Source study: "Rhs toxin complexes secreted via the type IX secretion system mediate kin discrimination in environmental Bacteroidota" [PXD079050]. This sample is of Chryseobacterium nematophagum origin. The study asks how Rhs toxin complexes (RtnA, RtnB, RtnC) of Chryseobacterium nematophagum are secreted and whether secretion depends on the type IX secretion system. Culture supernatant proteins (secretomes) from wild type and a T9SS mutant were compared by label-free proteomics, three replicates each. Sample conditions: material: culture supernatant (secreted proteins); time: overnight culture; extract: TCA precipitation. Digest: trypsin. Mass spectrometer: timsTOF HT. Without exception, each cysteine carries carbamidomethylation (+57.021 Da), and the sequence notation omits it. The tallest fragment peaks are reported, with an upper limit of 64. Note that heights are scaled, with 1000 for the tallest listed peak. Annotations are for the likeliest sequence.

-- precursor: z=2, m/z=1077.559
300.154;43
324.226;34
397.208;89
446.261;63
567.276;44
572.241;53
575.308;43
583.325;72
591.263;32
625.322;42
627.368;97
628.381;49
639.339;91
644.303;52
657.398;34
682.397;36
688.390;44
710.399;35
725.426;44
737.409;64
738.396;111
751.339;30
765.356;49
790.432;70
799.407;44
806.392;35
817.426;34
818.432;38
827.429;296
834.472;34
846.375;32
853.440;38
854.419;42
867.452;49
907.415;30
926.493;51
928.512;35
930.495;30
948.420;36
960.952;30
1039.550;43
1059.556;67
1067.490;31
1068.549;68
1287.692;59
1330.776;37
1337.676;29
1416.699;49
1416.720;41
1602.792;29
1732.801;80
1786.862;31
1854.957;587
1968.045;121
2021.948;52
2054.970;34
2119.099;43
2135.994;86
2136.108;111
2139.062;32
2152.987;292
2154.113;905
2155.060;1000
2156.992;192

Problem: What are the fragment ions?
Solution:
* 300.154 = b3
* 324.226 = int. LPI
* 397.208 = b4
* 446.261 = y4
* 575.308 = y5
* 639.339 = b6
* 688.390 = y6
* 738.396 = b7
* 799.407 = y7-H2O
* 817.426 = y7
* 867.452 = b8
* 1059.556 = y9
* 1068.549 = p-H2O^2
* 1287.692 = y11
* 1337.676 = b12
* 1416.720 = y12
* 1854.957 = y16
* 1968.045 = y17
* 2154.113 = p

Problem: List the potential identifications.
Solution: {"GELPIEVEDLEIEIEGLEK": "high"}

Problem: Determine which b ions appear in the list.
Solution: b3, b4, b6, b7, b8 and b12.

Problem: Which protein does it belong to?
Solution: Zinc ribbon domain protein (D1631_13110, A0A3M7TI79), residues 34 to 52.

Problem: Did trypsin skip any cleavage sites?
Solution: None were missed.

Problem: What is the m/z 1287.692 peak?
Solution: Assignment for m/z 1287.692: y11, i.e. the last 11 residues (DLEIEIEGLEK), charge 1+.